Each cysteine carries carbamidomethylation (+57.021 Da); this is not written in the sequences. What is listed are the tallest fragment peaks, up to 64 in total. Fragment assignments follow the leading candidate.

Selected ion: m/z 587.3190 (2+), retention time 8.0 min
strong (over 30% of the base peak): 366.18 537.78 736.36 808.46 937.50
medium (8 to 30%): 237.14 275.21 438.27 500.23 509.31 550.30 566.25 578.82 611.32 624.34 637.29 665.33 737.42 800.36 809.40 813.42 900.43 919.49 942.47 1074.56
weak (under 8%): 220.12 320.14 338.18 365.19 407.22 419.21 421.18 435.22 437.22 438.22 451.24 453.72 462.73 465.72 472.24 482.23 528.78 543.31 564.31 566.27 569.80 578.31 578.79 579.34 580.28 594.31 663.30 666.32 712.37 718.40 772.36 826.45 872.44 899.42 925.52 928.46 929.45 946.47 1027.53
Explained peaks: y2 +KK 275.21, y3 +Y 438.27, y4 +A 509.31, y5 +D 624.34, y6 +L 737.42, y7 +A 808.46, y8 +E 937.50, y9 +H 1074.56, y9^2 537.78, b2 +VH 237.14, b3 +E 366.18, b4 +A 437.22, b5 +L 550.30, b6 +D 665.33, b7 +A 736.36, b8 +Y 899.42, b9 +K 1027.53, y8-H2O 919.49, y9-H2O^2 528.78, b4-H2O 419.21, a3 338.18, prec-H2O^2 578.31, prec-NH3^2 578.79
Potential peptides:
  VHEALDAYKK	99%
Chemical formula: C53H84N14O16
Theoretical neutral mass: 1172.6190 Da
Precursor mass error: +3.8 ppm
Intensity explained: 61%

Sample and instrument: The sample was sourced from Adineta vaga. Recorded for this sample: material: whole animal soluble protein extract. Digestion was done with trypsin. The mass spectrometer used for acquisition was timsTOF Pro.